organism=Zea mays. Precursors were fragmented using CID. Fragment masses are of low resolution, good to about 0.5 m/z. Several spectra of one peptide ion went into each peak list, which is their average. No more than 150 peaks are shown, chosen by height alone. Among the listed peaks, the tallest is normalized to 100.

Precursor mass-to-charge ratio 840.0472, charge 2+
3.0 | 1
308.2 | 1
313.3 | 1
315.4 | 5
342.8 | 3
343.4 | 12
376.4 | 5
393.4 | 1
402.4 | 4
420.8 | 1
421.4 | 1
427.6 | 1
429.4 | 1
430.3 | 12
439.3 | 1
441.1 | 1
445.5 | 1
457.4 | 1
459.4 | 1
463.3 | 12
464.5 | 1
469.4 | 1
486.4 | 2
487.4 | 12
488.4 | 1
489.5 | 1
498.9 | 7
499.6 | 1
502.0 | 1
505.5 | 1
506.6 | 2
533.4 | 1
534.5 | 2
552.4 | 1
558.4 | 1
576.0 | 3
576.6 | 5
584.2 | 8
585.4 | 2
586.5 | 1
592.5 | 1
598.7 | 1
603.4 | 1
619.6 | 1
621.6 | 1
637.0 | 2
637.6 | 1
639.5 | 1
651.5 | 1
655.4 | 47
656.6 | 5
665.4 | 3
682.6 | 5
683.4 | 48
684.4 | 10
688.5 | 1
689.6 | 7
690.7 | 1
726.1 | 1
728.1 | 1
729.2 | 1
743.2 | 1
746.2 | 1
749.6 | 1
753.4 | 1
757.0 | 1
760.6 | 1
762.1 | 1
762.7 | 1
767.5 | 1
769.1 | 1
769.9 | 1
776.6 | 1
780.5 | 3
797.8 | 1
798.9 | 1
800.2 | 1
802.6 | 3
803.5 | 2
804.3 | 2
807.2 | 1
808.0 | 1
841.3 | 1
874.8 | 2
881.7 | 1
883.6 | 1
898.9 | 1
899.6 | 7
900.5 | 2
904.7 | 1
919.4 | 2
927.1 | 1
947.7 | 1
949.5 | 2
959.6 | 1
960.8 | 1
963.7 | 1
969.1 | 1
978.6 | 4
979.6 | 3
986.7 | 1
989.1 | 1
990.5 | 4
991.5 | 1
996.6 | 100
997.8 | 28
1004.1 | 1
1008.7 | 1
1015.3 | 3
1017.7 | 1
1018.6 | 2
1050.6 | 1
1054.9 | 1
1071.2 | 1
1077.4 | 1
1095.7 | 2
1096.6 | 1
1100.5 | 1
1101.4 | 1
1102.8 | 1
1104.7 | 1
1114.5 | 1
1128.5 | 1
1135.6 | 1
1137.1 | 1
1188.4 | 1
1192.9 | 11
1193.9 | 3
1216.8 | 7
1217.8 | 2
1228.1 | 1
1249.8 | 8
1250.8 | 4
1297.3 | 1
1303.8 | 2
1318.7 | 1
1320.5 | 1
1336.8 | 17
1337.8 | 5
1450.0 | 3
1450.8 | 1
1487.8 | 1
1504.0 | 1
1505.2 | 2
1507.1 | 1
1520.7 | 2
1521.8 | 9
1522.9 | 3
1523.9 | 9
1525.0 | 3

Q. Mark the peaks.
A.
y1 +K(tmt): 376.4
y2 +S: 463.3
y3 +L: 576.6
y4 +L: 689.6
y5 +L: 802.6
y6 +P: 899.6
y7 +P: 996.6
y7(2+): 498.9
y9 +PV: 1192.9
y10 +G: 1249.8
y11 +S: 1336.8
b1 +(tmt)-L: 343.4
b2 +S: 430.3
b3 +G: 487.4
b4 +P: 584.2
b5 +V: 683.4
b6 +P: 780.5
b10: 1216.8
b11 +S: 1303.8
y7-H2O: 978.6
b5-H2O: 665.4
a1: 315.4
a2: 402.4
a5: 655.4
b3 isotope: 488.4
b4 isotope: 585.4
b5 isotope: 684.4
y4 isotope: 690.7
y5 isotope: 803.5
y6 isotope: 900.5
y7 isotope: 997.8
y9 isotope: 1193.9
b10 isotope: 1217.8
y10 isotope: 1250.8
y11 isotope: 1337.8

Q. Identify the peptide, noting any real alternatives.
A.
#1 (tmt)-LSGPVPPLLLSK(tmt) - 99%